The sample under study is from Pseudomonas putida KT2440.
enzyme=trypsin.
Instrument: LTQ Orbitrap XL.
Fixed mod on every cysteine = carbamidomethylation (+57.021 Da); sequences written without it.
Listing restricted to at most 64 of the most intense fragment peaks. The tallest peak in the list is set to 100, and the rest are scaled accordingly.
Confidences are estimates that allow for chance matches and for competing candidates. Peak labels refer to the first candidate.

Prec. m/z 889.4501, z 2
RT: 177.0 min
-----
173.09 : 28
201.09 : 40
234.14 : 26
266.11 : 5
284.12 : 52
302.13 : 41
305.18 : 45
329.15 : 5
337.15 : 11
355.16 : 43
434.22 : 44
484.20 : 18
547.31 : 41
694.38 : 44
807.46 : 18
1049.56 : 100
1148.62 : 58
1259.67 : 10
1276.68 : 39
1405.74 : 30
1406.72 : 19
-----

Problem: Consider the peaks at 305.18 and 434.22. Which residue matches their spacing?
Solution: Observed difference: 129.04. Matching residue: glutamate (E). Residue mass: 129.04.

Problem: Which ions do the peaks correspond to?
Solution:
| m/z | ion |
|---|---|
| 234.14 | y2 +SK |
| 305.18 | y3 +A |
| 434.22 | y4 +E |
| 547.31 | y5 +L |
| 694.38 | y6 +F |
| 807.46 | y7 +L |
| 1049.56 | y9 +NQ |
| 1148.62 | y10 +V |
| 1276.68 | y11 +Q |
| 1405.74 | y12 +E |
| 201.09 | b2 +EA |
| 302.13 | b3 +T |
| 1259.67 | y11-17 |
| 284.12 | b3-18 |
| 355.16 | b4-18 |
| 484.20 | b5-18 |
| 173.09 | a2 |
| 329.15 | internal-AEQ |

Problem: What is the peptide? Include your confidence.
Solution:
1. EATAEQVNQLFLEASK, 0.99

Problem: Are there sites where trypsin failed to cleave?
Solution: Zero missed sites.

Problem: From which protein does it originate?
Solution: Glyceraldehyde-3-phosphate dehydrogenase (gapA, Q88P44), residues 253 to 268.

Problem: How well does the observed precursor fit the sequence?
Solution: Compared with the calculated m/z (889.4520), the error amounts to -2.1 ppm.

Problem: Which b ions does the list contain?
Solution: b2 and b3.